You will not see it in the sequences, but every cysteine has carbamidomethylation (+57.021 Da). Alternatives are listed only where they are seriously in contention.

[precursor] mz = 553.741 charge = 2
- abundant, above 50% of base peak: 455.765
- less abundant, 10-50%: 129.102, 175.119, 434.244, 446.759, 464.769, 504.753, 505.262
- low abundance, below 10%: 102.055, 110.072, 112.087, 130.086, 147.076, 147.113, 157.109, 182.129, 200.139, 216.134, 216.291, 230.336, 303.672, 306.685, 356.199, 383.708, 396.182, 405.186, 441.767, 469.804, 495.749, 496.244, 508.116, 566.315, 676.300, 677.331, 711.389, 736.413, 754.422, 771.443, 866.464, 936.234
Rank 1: unassigned
Observed mass: 1105.467 Da

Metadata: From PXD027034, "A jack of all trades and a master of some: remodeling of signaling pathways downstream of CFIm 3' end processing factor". Sample: Homo sapiens. For these measurements the instrument was Q Exactive HF.